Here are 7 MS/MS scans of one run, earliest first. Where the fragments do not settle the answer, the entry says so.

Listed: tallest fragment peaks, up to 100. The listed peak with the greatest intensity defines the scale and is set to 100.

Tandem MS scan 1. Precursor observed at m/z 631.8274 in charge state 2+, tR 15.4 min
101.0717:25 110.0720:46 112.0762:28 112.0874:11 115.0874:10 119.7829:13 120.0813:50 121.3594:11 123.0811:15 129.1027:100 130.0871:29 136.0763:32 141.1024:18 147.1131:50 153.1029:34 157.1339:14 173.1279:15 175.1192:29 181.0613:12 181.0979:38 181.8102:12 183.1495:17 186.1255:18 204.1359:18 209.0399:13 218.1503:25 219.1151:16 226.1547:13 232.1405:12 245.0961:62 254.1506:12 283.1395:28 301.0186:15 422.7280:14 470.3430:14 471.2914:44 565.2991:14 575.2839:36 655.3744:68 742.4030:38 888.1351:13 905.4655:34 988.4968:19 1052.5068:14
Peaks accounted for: 147.1131 y(1) +K, 218.1503 y(2) +A, 471.2914 y(4) +PK(+27.99), 655.3744 y(6) +PS, 742.4030 y(7) +S, 905.4655 y(8) +Y, 1052.5068 y(9) +M(+15.99), 575.2839 y(10)²⁺ +P, 129.1027 y(1)-H2O, 130.0871 y(1)-NH3, 183.1495 a(2), 136.0763 immonium Y
Sequence: IPM(+15.99)YSPSPK(+27.99)AK
Confidence: 80%
Precursor neutral mass: 1261.640 Da

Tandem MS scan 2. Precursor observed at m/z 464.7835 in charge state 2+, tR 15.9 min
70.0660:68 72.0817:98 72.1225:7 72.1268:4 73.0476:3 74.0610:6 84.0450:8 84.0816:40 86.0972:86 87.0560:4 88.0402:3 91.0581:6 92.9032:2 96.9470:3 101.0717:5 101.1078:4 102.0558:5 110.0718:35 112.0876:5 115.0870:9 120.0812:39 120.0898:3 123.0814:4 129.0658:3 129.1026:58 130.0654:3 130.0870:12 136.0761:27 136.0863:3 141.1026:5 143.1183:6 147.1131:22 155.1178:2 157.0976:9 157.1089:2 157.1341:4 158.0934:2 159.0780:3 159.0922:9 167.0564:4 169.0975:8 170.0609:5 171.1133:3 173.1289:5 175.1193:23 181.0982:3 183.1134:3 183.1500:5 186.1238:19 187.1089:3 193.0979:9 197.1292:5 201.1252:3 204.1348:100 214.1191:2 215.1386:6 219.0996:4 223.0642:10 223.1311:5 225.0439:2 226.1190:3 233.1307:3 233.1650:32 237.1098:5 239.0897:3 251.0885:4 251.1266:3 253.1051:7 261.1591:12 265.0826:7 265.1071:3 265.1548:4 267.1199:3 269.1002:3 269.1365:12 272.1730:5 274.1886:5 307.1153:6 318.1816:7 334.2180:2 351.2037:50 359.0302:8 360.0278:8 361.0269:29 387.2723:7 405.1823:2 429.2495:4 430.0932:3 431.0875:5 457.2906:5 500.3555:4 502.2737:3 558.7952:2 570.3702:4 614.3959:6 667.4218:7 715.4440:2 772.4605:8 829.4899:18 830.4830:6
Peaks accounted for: 175.1193 y(1) +R, 274.1886 y(2) +V, 387.2723 y(3) +L, 500.3555 y(4) +L, 614.3959 y(5) +N, 715.4440 y(6) +T, 829.4899 y(8) +GG, 157.0976 b(2) +VG, 214.1191 b(3) +G, 157.1089 y(1)-H2O, 158.0934 y(1)-NH3, 129.1026 a(2), 186.1238 a(3), 72.0817 immonium V, 74.0610 immonium T, 86.0972 immonium L/I, 87.0560 immonium N, 112.0876 immonium R-NH3
Sequence: VGGTNLLVR
Confidence: 98%
Elemental formula: C40H73N13O12
Intensity explained: 31%
Protein's organism: Nitrospira moscoviensis
Precursor neutral mass: 927.552 Da

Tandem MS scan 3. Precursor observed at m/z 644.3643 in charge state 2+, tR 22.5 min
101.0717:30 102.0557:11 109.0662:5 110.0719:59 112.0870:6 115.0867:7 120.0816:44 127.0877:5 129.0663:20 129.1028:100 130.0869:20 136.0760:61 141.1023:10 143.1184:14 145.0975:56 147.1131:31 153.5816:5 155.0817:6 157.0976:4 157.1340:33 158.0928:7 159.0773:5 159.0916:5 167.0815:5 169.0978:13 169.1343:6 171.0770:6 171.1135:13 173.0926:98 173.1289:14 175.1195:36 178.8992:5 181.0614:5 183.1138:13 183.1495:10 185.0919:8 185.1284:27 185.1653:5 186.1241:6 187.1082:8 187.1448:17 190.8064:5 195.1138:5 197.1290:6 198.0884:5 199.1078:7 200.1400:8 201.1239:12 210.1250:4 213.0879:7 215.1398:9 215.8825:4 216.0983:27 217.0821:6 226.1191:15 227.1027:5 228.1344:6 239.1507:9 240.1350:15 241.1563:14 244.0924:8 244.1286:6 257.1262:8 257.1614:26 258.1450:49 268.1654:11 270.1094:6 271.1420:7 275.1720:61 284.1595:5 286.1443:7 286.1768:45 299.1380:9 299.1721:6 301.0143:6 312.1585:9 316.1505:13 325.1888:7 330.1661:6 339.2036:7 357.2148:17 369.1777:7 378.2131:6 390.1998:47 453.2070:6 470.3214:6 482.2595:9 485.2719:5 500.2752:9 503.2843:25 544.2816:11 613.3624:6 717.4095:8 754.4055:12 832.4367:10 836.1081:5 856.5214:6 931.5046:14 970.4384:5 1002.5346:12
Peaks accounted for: 147.1131 y(1) +K, 275.1720 y(2) +Q, 390.1998 y(3) +N(+0.98), 503.2843 y(4) +I, 717.4095 y(6) +TI, 832.4367 y(7) +D, 931.5046 y(8) +V, 173.0926 b(2) +TA, 286.1768 b(3) +I, 357.2148 b(4) +A, 129.1028 y(1)-H2O, 130.0869 y(1)-NH3, 257.1614 y(2)-H2O, 258.1450 y(2)-NH3, 485.2719 y(4)-H2O, 155.0817 b(2)-H2O, 268.1654 b(3)-H2O, 339.2036 b(4)-H2O, 145.0975 a(2), 312.1585 DTI-H2O internal, 316.1505 VDT internal, 330.1661 DTI internal, 101.0717 immonium Q
Sequence: TAIAVDTIIN(+0.98)QK
Confidence: 99%
Elemental formula: C56H98N14O20
Intensity explained: 45%
Protein's organism: Nitrospira moscoviensis
Precursor neutral mass: 1286.714 Da

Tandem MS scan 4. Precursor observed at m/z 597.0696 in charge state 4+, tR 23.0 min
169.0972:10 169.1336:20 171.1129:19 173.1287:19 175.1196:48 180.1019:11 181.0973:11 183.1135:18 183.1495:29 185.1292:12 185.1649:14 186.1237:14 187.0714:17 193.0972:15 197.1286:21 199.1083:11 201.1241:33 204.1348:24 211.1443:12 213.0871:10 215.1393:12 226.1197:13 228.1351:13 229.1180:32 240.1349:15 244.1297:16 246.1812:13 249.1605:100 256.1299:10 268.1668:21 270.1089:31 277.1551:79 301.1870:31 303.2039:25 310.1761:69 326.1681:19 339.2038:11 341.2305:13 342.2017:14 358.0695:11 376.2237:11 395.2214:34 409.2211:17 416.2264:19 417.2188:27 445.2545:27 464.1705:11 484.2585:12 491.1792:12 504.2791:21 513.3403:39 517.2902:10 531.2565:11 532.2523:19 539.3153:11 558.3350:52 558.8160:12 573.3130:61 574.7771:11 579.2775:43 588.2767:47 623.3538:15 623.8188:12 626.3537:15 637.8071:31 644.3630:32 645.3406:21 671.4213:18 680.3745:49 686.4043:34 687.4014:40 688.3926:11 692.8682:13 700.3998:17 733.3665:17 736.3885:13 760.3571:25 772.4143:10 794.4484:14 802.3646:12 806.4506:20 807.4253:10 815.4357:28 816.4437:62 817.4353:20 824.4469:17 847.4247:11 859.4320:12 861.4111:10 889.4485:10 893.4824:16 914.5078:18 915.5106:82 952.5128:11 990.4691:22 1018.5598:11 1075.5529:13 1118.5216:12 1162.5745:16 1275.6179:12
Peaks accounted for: 310.1761 y(2) +YK, 579.2775 y(5) +PGD, 692.8682 y(13)²⁺, 736.3885 y(14)²⁺ +S, 244.1297 b(2) +KD, 644.3630 b(6), 226.1197 b(2)-H2O, 339.2038 b(3)-H2O, 539.3153 b(5)-H2O, 626.3537 b(6)-H2O, 824.4469 b(8)-H2O, 733.3665 b(15)-NH3²⁺
Sequence: KDIVTSPTASGPDGRLPLPGDYK isolated at M+1
Confidence: 90%
Elemental formula: C105H170N28O35
Intensity explained: 12%
Protein's organism: Nitrospira moscoviensis
Precursor neutral mass: 2384.249 Da (M+1 peak)

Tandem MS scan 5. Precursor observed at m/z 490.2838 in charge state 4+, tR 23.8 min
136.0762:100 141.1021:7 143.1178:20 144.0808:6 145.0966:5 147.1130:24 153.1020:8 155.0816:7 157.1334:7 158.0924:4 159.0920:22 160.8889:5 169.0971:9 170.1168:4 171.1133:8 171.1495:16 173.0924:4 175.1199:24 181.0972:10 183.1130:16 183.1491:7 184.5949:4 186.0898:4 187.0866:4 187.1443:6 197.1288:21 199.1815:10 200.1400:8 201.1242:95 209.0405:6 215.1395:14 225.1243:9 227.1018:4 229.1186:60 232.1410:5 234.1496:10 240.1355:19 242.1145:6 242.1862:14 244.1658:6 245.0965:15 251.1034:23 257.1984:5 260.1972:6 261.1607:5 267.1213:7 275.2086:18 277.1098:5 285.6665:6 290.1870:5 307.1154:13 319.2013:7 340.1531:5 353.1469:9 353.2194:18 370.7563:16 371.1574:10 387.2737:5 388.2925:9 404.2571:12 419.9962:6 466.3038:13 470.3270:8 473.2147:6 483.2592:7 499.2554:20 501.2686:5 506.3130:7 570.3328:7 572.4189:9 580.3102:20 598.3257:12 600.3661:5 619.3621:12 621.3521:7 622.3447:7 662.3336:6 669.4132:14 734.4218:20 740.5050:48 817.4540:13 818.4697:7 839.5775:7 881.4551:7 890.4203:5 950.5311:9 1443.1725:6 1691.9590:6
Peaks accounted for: 147.1130 y(1) +K, 275.2086 y(2) +K, 388.2925 y(3) +L, 572.4189 y(5) +AL, 740.5050 y(7) +PA, 370.7563 y(7)²⁺, 839.5775 y(8) +V, 669.4132 y(13)²⁺, 229.1186 b(2) +VE, 257.1984 y(2)-H2O, 201.1242 a(2), 240.1355 PAA internal, 242.1145 PGS internal, 353.2194 PAAL internal, 371.1574 PGSE internal, 466.3038 PAALL internal, 499.2554 PGSEK internal, 598.3257 PGSEKV internal, 136.0762 immonium Y
Sequence: VELDYPGSEKVPAALLKK isolated at M+1
Confidence: 90%
Elemental formula: C90H149N21O27
Intensity explained: 45%
Protein's organism: Nitrospira moscoviensis
Precursor neutral mass: 1957.106 Da (M+1 peak)

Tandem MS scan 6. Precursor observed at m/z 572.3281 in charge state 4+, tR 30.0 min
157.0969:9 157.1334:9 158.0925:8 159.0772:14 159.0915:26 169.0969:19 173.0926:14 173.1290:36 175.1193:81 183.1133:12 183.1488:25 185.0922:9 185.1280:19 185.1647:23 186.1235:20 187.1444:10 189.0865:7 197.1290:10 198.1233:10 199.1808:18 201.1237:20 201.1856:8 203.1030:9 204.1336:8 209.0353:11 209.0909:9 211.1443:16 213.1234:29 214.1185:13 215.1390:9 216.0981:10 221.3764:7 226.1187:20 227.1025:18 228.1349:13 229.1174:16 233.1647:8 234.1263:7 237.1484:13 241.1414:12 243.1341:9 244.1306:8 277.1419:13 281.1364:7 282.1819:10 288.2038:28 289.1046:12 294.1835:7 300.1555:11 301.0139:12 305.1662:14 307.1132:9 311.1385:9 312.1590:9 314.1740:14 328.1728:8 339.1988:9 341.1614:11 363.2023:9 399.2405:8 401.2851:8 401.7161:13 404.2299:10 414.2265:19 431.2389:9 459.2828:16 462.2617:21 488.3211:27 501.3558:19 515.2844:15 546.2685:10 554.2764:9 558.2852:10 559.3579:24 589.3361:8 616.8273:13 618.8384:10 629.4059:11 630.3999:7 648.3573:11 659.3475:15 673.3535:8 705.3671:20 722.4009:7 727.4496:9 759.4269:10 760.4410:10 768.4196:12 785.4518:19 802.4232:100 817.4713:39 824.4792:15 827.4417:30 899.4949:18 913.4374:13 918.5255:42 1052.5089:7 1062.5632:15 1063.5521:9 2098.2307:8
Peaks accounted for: 175.1193 y(1) +R, 288.2038 y(2) +L, 629.4059 y(5) +NKV, 760.4410 y(6) +M, 817.4713 y(7) +G, 918.5255 y(8) +T, 616.8273 y(11)²⁺ +DAQ, 404.2299 b(3) +FKQ, 727.4496 b(6) +PIL, 158.0925 y(1)-NH3, 515.2844 y(9)-NH3²⁺, 824.4792 b(7)-NH3
Sequence: FKQPILNVLDAQTGMNKVLR isolated at M+1
Confidence: 98%
Elemental formula: C102H173N29O28S
Intensity explained: 18%
Protein's organism: Nitrospira moscoviensis
Precursor neutral mass: 2285.283 Da (M+1 peak)

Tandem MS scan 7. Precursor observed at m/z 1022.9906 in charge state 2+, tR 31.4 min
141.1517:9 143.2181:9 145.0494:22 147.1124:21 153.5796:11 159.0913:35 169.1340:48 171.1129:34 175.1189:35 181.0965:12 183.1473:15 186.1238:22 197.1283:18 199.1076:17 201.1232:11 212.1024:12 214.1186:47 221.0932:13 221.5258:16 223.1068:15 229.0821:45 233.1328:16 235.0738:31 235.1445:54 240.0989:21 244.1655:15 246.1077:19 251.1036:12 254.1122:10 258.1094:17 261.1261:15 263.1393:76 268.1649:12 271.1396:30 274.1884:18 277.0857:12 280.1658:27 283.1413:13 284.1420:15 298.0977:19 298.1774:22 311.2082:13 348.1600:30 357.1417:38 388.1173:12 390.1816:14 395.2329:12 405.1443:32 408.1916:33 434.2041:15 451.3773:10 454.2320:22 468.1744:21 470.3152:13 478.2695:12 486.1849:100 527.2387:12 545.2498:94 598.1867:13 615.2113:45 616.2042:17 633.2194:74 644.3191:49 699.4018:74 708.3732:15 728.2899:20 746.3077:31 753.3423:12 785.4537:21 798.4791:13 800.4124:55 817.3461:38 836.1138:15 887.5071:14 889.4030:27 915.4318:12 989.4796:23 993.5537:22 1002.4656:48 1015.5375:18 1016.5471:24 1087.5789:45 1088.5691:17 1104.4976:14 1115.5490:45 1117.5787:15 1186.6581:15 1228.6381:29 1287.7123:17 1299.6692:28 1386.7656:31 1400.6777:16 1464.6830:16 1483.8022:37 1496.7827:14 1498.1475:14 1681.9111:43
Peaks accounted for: 147.1124 y(1) +K, 408.1916 y(3) +C(+57.02)T, 545.2498 y(4) +H, 644.3191 y(5) +V, 800.4124 y(7) +GV, 915.4318 y(8) +D, 1002.4656 y(9) +S, 1115.5490 y(10) +L, 1228.6381 y(11) +L, 1299.6692 y(12) +A, 229.0821 b(2) +(+27.99)-AE, 357.1417 b(3) +Q, 486.1849 b(4) +E, 633.2194 b(5) +M(+15.99), 746.3077 b(6) +L, 817.3461 b(7) +A, 390.1816 y(3)-H2O, 527.2387 y(4)-H2O, 468.1744 b(4)-H2O, 615.2113 b(5)-H2O, 616.2042 b(5)-NH3, 728.2899 b(6)-H2O, 753.3423 b(7)-CH4SO, 405.1443 QEM(+15.99) internal
Sequence: (+27.99)-AEQEM(+15.99)LALLSDGVVHC(+57.02)TK
Confidence: 90%
Elemental formula: C85H141N23O31S2
Intensity explained: 37%
Protein's organism: Nitrospira moscoviensis
Precursor neutral mass: 2043.967 Da

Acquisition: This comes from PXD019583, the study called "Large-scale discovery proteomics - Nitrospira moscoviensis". The biological source of the sample is Nitrospira moscoviensis. Recorded for this sample: strain: M-1; genome: NZ_CP011801.1; material: cells; medium: NOB mineral salts medium with nitrite; setting: membrane bioreactor, steady state; extract: membrane protein fraction (DDM solubilised). Digestion enzyme: trypsin. Instrument of acquisition: Q Exactive.